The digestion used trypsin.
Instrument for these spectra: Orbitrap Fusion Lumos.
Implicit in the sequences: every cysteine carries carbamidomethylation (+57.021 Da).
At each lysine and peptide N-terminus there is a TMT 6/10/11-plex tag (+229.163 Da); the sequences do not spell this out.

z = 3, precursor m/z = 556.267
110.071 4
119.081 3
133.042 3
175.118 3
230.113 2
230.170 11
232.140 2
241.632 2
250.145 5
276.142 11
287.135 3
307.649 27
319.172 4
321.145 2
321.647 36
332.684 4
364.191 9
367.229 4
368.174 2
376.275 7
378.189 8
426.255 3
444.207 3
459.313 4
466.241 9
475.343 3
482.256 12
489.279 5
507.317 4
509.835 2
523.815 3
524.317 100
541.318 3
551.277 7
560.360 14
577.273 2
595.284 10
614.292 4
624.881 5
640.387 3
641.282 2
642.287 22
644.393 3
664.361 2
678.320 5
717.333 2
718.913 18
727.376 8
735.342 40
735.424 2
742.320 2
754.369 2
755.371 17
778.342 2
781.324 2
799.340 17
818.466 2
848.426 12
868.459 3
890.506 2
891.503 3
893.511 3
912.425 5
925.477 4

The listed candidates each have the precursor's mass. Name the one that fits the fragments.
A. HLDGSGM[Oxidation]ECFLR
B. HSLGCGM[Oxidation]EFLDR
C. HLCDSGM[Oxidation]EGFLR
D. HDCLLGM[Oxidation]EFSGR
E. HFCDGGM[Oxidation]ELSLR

Best fit: D

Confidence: confident, 99%
Assignments:
ion	m/z
imm(H)	110.071
imm(C(cam))	133.042
y1	175.118
intact tag	230.170
y2	232.140
b2++	241.632
y3	319.172
b3++	321.647
b1	367.229
b4++	378.189
y4	466.241
b2	482.256
y5-H2O	577.273
y5	595.284
a3	614.292
b3	642.287
y6-CH4SO	678.320
a4	727.376
y7-CH4SO	735.342
y6	742.320
b4	755.371
y7-H2O	781.324
y7	799.340
y8-CH4SO	848.426
b5	868.459
y8	912.425
b6	925.477